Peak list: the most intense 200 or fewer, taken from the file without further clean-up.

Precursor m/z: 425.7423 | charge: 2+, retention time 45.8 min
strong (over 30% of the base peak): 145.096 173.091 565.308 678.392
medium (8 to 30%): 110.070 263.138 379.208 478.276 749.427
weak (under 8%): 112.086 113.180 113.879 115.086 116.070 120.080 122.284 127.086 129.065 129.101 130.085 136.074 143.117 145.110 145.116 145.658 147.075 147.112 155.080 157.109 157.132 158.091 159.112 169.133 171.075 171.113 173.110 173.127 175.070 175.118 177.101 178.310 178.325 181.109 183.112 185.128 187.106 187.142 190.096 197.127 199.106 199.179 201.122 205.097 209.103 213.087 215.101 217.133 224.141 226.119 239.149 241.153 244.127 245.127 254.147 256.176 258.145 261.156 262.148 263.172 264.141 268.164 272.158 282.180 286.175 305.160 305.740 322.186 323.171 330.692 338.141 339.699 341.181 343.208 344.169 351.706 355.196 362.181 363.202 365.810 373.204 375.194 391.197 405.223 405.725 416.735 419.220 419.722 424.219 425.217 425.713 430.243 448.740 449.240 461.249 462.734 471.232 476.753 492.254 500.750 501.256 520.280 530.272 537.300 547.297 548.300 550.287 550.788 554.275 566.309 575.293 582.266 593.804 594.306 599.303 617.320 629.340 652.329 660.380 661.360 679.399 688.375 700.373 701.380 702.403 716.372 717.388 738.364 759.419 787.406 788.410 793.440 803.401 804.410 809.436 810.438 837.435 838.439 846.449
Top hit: TAISVGFR - 0.99
Mods: none
Formula: C38H63N11O11
Monoisotopic mass: 849.4709 Da
Precursor mass error: -0.9 ppm
Bonds covered: 7 of 7
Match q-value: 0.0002
From protein: BY PROTMAP: gi|472587808|gb|EMS25304.1| indole-3-acetaldehyde reductase (NADPH) [Rhodosporidium toruloides NP11] gi|647398869|emb|CDR43119.1| RHTO0S07e08504g1_1 [Rhodosporidium toruloides] (FGENESH: predicted gene_7.284, A0A0K3CGF4)
Position in protein: 40-47
Protein's organism: Rhodotorula toruloides
Precursor neutral mass: 849.470 Da
Order not fixed by the main ion series: none
Identified fragments: 175.118: y1; 322.186: y2; 379.208: y3; 478.276: y4; 565.308: y5; 678.392: y6; 339.699: y6++; 749.427: y7; 173.091: b2; 286.175: b3; 373.204: b4; 157.109: y1-H2O; 158.091: y1-NH3; 305.160: y2-NH3; 362.181: y3-NH3; 461.249: y4-NH3; 547.297: y5-H2O; 660.380: y6-H2O; 661.360: y6-NH3; 330.692: y6-H2O++; 155.080: b2-H2O; 268.164: b3-H2O; 355.196: b4-H2O; 145.096: a2; 416.735: prec-H2O++; 157.132: int. AI-CO; 159.112: int. SV-CO; 173.127: int. IS-CO; 177.101: int. GF-CO; 183.112: int. IS-H2O; 185.128: int. AI; 187.106: int. SV; 201.122: int. IS; 205.097: int. GF; 226.119: int. SVG-H2O; 244.127: int. SVG; 254.147: int. AIS-H2O; 272.158: int. AIS; 391.197: int. SVGF; 112.086: immonium R-NH3; 120.080: immonium F; 566.309: y5 iso1; 679.399: y6 iso1

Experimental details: Organisms in this study: Yarrowia lipolytica and Rhodotorula toruloides. Sample conditions: strain: IFO0880; material: cells; method: label-free data-dependent acquisition, Orbitrap Fusion Lumos. The enzyme used for digestion was trypsin. Fragmentation | HCD.